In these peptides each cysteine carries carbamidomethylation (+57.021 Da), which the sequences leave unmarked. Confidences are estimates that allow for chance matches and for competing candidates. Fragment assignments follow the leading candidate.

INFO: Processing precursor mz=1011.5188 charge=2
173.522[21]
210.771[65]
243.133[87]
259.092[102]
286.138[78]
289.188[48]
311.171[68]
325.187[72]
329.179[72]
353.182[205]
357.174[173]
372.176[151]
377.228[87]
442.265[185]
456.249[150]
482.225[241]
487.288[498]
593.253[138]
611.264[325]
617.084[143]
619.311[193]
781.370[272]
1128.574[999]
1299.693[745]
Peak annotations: 289.19 y3 +AAK, 487.29 y5 +PT, 1128.57 y11, 353.18 b3 +[Gln->pyro-Glu]-QQL, 482.23 b4 +E, 611.26 b5 +E, 781.37 b7 +LG, 593.25 b5-H2O, 325.19 a3, 243.13 LE internal, 259.09 EE internal, 357.17 LNE internal, 372.18 LEE internal
Candidates:
#1 [Gln->pyro-Glu]-QQLEELGLALNEVDPTAAK 90%
Modifications: cyclisation to pyroglutamate on the N-terminus; Intensity explained: 65%; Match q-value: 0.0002; Source protein: Uncharacterized protein (CHLRE_11g479250v5, A0A2K3D8J9); Species: Chlamydomonas reinhardtii

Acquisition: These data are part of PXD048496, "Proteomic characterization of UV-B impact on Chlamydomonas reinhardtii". Source species: Chlamydomonas reinhardtii. Experimental condition: material: cells, membrane-enriched pellet; treatment: control (UV-B blocked); time: 16 h; medium: High Salt Medium. Proteins were subjected to digestion with trypsin. The mass spectrometer used for acquisition was Q Exactive HF.